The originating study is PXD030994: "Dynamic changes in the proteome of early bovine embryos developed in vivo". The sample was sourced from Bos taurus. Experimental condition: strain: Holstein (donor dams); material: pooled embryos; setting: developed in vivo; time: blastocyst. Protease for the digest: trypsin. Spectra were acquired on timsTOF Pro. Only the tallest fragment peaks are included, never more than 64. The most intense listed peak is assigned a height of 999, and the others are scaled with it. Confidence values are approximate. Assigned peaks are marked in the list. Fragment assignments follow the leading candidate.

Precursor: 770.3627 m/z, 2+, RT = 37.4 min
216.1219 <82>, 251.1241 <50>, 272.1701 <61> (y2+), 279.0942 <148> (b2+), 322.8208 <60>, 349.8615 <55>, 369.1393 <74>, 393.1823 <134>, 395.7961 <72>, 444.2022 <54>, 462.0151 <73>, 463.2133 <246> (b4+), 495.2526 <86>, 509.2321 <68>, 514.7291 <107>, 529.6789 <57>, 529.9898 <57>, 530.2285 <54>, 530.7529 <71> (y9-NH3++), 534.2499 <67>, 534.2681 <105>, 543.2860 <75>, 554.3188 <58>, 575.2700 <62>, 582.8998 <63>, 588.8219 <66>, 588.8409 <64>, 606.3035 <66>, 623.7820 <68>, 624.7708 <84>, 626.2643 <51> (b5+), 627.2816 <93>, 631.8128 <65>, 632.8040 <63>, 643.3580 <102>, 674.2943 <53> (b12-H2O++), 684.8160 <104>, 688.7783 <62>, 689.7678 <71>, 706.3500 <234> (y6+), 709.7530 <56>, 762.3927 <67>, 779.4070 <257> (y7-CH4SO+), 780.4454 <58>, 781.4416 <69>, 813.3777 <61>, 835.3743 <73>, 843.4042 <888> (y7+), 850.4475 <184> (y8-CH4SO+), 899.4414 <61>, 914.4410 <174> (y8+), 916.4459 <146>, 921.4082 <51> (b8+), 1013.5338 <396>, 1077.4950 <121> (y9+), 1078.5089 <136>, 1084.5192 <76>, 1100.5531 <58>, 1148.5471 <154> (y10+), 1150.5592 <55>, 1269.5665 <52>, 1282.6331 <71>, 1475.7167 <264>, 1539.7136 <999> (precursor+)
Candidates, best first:
- DYIAYAHSTVM[Oxidation]PR, probability 99%
Modifications: oxidation on M11
Chemical formula: C68H102N18O21S
Calculated mass: 1538.7188 Da
Precursor mass error: -5.1 ppm
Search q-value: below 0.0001
Protein match: DNA replication licensing factor MCM4 (MCM4, A0AAA9S1P6)
Organism: Bos taurus
Precursor neutral mass: 1538.711 Da